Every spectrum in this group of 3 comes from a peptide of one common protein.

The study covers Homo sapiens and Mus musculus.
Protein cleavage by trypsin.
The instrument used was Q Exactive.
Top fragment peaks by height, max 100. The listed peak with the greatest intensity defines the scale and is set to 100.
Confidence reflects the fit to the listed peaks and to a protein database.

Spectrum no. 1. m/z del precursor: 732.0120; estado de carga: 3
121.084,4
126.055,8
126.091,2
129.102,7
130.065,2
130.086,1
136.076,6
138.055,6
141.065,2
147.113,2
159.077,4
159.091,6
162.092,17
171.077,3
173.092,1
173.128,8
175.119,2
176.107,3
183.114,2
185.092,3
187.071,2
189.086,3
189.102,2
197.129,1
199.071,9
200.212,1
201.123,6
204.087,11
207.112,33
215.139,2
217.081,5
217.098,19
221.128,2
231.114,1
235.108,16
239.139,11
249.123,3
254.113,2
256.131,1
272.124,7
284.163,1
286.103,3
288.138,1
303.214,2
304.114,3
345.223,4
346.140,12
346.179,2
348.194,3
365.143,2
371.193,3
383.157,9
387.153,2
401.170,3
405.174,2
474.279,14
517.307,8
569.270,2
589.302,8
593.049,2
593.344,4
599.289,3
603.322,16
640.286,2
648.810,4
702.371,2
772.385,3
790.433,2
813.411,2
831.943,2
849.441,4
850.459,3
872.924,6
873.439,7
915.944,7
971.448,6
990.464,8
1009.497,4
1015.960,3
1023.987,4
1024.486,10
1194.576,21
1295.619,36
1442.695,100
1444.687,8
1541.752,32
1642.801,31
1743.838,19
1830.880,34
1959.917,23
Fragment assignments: y1 +K at 147.113, y4 +RNG at 474.279, y5 +D at 589.302, y7 +FI at 849.441, y8 +C(cam) at 1009.497, y9 2+ +Q at 569.270, y10 +G at 1194.576, y11 +T at 1295.619, y12 +F at 1442.695, y13 +V at 1541.752, y14 +T at 1642.801, y15 +T at 1743.838, y16 +S at 1830.880, y16 2+ at 915.944, y17 +E at 1959.917, y18 2+ +S at 1023.987, b2 +FS at 235.108, y1-H2O at 129.102, y1-NH3 at 130.086, y17-H2O 2+ at 971.448, b2-H2O at 217.098, b3-H2O at 346.140, b18-NH3 2+ at 1015.960, a2 at 207.112, internal-TG-H2O at 141.065, internal-TG at 159.077, internal-ST-H2O at 171.077, internal-TV-CO at 173.128, internal-TV-H2O at 183.114, internal-ST at 189.086, internal-SE-H2O at 199.071, internal-TV at 201.123, internal-SE at 217.081, internal-FT-CO at 221.128, internal-FT-H2O at 231.114, internal-FT at 249.123, internal-SES-H2O at 286.103, internal-SES at 304.114, internal-TVF at 348.194
Possible peptides:
- FSESTTVFTGQC(cam)FIDRNGK (99%)

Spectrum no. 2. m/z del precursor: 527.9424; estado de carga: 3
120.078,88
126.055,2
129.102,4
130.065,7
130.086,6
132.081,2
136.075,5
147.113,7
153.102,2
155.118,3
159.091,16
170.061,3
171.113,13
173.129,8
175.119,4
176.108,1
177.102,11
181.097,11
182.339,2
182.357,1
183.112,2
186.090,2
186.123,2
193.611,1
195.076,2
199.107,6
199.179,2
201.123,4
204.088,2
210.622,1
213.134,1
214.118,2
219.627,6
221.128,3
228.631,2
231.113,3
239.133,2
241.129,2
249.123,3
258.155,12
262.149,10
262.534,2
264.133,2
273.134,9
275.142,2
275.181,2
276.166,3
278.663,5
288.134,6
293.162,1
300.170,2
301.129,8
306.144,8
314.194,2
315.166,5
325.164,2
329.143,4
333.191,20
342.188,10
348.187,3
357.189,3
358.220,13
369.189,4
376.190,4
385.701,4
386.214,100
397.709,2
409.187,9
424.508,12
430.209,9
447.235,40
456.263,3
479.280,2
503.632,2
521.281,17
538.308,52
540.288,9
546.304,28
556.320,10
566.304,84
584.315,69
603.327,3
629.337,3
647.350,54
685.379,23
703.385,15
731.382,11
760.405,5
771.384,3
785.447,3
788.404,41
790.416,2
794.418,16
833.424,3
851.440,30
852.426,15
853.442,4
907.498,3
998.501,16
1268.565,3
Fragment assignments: y1 +K at 147.113, y2 +W at 333.191, y3 +N at 447.235, y4 +V at 546.304, y5 +T at 647.350, y6 +F at 794.418, y6 2+ at 397.709, y7 +G at 851.440, y8 +F at 998.501, b2 +RT at 258.155, b3 +Q at 386.214, b3 2+ at 193.611, b5 +PT at 584.315, b6 +F at 731.382, b7 +G at 788.404, y1-H2O at 129.102, y1-NH3 at 130.086, y3-NH3 at 430.209, y5-H2O at 629.337, y7-H2O at 833.424, b2-NH3 at 241.129, b3-NH3 at 369.189, b5-H2O at 566.304, b6-H2O 2+ at 357.189, b7-NH3 at 771.384, b7-H2O 2+ at 385.701, a3 at 358.220, a5 at 556.320, a6 at 703.385, a7 at 760.405, internal-PT-CO at 171.113, internal-TV-CO at 173.129, internal-PT-H2O at 181.097, internal-TV-H2O at 183.112, internal-VN-CO at 186.123, internal-PT at 199.107, internal-TV at 201.123, internal-VN at 214.118, internal-TF-CO at 221.128, internal-TF-H2O at 231.113, internal-TF at 249.123, internal-NW-CO at 273.134, internal-TFG-H2O at 288.134, internal-NW at 301.129, internal-TFG at 306.144, internal-TVN at 315.166, immonium W at 159.091
Possible peptides:
- RTQPTFGFTVNWK (99%)

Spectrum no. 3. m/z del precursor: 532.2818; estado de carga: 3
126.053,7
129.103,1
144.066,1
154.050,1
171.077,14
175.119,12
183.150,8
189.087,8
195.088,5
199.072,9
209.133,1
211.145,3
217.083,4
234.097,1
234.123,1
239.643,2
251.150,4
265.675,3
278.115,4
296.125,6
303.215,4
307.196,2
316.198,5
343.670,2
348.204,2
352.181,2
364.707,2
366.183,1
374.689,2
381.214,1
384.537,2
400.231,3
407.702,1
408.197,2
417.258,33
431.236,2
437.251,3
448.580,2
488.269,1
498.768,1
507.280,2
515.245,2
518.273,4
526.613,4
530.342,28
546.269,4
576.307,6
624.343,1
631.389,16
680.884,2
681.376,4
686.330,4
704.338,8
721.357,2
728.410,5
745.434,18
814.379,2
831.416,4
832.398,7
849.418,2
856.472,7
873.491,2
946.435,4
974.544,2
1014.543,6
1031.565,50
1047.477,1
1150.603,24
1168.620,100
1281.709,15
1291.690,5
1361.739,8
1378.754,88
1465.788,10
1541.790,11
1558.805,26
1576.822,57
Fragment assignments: y1 +R at 175.119, y2 +K at 303.215, y3 +N at 417.258, y3 2+ at 209.133, y4 +I at 530.342, y4 2+ at 265.675, y5 +T at 631.389, y5 2+ at 316.198, y6 +N at 745.434, y7 +Q at 873.491, y7 2+ at 437.251, y8 +T at 974.544, y9 +G at 1031.565, y10 +H at 1168.620, y11 +L at 1281.709, y12 +P at 1378.754, y13 +S at 1465.788, b2 +ES at 217.083, y3-NH3 at 400.231, y5-H2O 2+ at 307.196, y6-NH3 at 728.410, y6-NH3 2+ at 364.707, y7-NH3 at 856.472, y9-NH3 at 1014.543, y9-H2O 2+ at 507.280, y10-H2O at 1150.603, y10-NH3 2+ at 576.307, y12-NH3 at 1361.739, y12-H2O 2+ at 680.884, y12-NH3 2+ at 681.376, b2-H2O at 199.072, b3-H2O at 296.125, b5-H2O at 546.269, b7-H2O at 704.338, b8-H2O at 832.398, b9-H2O at 946.435, a2 at 189.087, internal-PL-CO at 183.150, internal-HG at 195.088, internal-PL at 211.145, internal-LH at 251.150, internal-PLH at 348.204
Possible peptides:
- ESPLHGTQNTINKR (99%)

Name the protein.
Avidin (AVD, P02701, Gallus gallus).

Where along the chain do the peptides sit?
ESPLHGTQNTINKR (70-83), RTQPTFGFTVNWK (83-95), FSESTTVFTGQCFIDRNGK (96-114).

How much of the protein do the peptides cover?
30%, that is 45 of 152 residues.